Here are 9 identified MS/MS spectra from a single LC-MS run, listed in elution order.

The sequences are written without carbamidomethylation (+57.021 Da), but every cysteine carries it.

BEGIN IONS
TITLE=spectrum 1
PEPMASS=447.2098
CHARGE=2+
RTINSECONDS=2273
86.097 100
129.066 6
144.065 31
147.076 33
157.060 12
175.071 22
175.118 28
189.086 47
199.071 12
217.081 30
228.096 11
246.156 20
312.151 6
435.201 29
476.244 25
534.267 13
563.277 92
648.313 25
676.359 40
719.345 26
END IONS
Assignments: 175.118 y1 +R, 435.201 y3 +ME, 534.267 y4 +V, 648.313 y5 +N, 719.345 y6 +A, 175.071 b2 +SS, 157.060 b2-H2O, 228.096 b3-H2O, 147.076 a2
Call: SSANVMER (firm, 99%)
Precursor mass error: -2.5 ppm; Bond coverage: 5 of 7; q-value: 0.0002; Precursor neutral mass: 892.405 Da

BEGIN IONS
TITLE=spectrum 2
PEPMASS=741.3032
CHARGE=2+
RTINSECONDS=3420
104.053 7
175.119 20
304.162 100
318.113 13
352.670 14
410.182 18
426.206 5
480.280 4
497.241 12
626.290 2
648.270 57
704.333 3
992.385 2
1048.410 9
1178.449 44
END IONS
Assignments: 175.119 y1 +R, 304.162 y2 +E, 704.333 y5 +ERD, 410.182 y6^2+ +D, 648.270 y10^2+, 318.113 b3 +ADM, 1178.449 b10, 1048.410 y8-NH3, 104.053 Imm-M
Call: ADMVMDDERDER (firm, 99%)
Precursor mass error: -0.3 ppm; Bond coverage: 6 of 11; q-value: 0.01; Precursor neutral mass: 1480.592 Da

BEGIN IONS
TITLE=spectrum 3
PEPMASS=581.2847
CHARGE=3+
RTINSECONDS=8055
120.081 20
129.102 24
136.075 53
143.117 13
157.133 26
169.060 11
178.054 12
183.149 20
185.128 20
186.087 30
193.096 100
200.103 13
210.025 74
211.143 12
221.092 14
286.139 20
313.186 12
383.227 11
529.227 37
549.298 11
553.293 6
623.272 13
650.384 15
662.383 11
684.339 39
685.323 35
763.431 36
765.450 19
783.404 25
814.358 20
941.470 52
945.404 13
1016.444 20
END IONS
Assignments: 529.227 y4, 685.323 y6 +GV, 814.358 y7 +E, 945.404 y8 +M, 1016.444 y9 +A, 623.272 y11^2+ +TQ, 185.128 b2 +LA, 313.186 b3 +Q, 157.133 a2, 286.139 int(EGV)
Call: LAQALTQAMEGVGHCR (firm, 99%)
Precursor mass error: -4.4 ppm; Bond coverage: 8 of 15; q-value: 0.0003; Precursor neutral mass: 1740.832 Da

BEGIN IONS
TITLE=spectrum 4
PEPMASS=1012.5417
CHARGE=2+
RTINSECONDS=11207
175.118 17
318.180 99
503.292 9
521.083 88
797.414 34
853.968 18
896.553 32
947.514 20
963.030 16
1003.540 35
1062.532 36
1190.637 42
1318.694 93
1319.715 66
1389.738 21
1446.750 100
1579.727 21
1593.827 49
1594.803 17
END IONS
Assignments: 175.118 y1 +R, 503.292 y4 +NTL, 947.514 y8, 1062.532 y9 +D, 1190.637 y10 +K, 1318.694 y12 +GA, 1389.738 y13 +A, 1446.750 y14 +G, 1593.827 y15 +F, 797.414 y15^2+, 318.180 b3 +LGF, 1003.540 prec-H2O^2+
Call: LGFLFGAGAKDTTLENTLR (firm, 99%)
Precursor mass error: -2.5 ppm; Bond coverage: 10 of 18; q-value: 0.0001; Precursor neutral mass: 2023.069 Da

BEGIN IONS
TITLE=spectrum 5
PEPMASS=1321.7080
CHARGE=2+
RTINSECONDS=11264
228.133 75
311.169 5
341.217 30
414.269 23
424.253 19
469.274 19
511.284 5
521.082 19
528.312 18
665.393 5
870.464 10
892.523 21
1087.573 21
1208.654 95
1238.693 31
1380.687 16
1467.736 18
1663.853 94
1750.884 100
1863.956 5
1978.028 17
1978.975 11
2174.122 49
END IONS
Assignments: 414.269 y4, 528.312 y5 +N, 870.464 y8 +NLD, 1208.654 y11 +PQL, 1380.687 y13 +GD, 1467.736 y14 +S, 1663.853 y16 +PV, 1750.884 y17 +S, 1863.956 y18 +I, 1978.028 y19 +N, 2174.122 y21 +PV, 1087.573 y21^2+, 228.133 b2 +VQ, 341.217 b3 +L, 469.274 b4 +Q, 665.393 b6 +PV, 892.523 b8 +NI, 511.284 y5-NH3, 311.169 int(PVN), 424.253 int(PVNI)
Call: VQLQPVNISPVSGDPQLNLDNPIGK (firm, 99%)
Precursor mass error: -2.3 ppm; Bond coverage: 13 of 24; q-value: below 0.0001; Precursor neutral mass: 2641.401 Da

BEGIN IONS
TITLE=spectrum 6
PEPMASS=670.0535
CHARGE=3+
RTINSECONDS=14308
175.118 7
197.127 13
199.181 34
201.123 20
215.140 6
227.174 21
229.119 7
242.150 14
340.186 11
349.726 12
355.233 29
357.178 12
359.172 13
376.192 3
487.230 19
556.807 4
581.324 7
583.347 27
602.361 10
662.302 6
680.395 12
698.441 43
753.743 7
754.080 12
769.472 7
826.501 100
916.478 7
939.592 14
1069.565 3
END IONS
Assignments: 698.441 y6, 349.726 y6^2+, 769.472 y7 +A, 826.501 y8 +G, 939.592 y9 +L, 227.174 b2 +IL, 355.233 b3 +Q, 583.347 b5 +LD, 680.395 b6 +P, 1069.565 b9 +FNQ, 199.181 a2, 201.123 int(LD-CO), 229.119 int(LD), 242.150 int(LQ), 340.186 int(PIE), 357.178 int(QLD), 359.172 int(PFN), 487.230 int(PFNQ)
Call: ILQLDPFNQLGAPIELVK (good, 90%)
Precursor mass error: -0.9 ppm; Bond coverage: 8 of 17; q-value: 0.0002; Precursor neutral mass: 2007.139 Da

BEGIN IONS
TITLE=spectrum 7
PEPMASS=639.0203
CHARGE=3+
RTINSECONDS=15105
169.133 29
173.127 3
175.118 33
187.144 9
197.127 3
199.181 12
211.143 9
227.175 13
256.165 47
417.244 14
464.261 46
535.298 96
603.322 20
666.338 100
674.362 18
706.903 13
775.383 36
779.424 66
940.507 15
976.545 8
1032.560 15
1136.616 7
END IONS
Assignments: 175.118 y1 +R, 464.261 y4 +FAA, 535.298 y5 +A, 666.338 y6 +M, 779.424 y7 +L, 1032.560 y10 +GPV, 256.165 b3 +AAL, 940.507 b10, 169.133 int(PV-CO), 197.127 int(PV)
Call: AALVTLQDAGPVLMAFAAR (good, 90%)
Precursor mass error: -0.3 ppm; Bond coverage: 8 of 18; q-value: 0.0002; Precursor neutral mass: 1914.039 Da

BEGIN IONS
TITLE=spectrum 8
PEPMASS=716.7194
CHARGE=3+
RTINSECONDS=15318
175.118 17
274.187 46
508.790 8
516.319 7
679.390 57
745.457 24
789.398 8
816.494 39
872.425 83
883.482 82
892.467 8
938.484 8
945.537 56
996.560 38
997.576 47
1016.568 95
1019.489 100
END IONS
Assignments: 175.118 y1 +R, 274.187 y2 +V, 516.319 y4 +LE, 745.457 y6 +TK, 816.494 y7 +A, 945.537 y8 +E, 1016.568 y9 +A, 508.790 y9^2+, 872.425 b7, 1019.489 b8 +F
Call: ARETLWDFIAEATKLEVR (firm, 99%)
Precursor mass error: -0.5 ppm; Bond coverage: 9 of 17; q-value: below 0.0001; Precursor neutral mass: 2147.136 Da

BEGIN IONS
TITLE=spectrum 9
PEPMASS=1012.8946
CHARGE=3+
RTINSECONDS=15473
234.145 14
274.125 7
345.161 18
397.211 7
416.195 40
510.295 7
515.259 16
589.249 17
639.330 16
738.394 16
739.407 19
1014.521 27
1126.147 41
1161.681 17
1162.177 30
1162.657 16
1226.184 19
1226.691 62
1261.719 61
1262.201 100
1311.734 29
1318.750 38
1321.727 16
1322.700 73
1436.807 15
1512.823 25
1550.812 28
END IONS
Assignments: 1318.750 y12, 1512.823 y14 +GH, 1126.147 y22^2+, 1161.681 y23^2+ +A, 1226.184 y24^2+ +E, 1261.719 y25^2+ +A, 274.125 b3 +AAM, 345.161 b4 +A, 416.195 b5 +A, 515.259 b6 +V, 1262.201 b27-H2O^2+, 1162.177 y23^2+ 13C
Call: AAMAAVAEAGSGVVLLLGHPLDGDVLLAHIR (good, 90%)
Precursor mass error: +1.0 ppm; Bond coverage: 9 of 30; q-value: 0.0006; Precursor neutral mass: 3035.662 Da

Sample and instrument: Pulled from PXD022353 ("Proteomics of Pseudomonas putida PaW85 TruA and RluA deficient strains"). The sample comes from Pseudomonas putida KT2440. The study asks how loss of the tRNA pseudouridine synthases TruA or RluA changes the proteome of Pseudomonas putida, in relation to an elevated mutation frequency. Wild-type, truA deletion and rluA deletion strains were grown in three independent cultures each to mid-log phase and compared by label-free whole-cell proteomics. Sample details: strain: PaW85 (KT2440 isogenic); material: whole cells; genotype: rluA deletion; medium: M9 glucose + casamino acids; time: mid-log phase. Proteins were subjected to digestion with trypsin. Instrument: LTQ Orbitrap XL.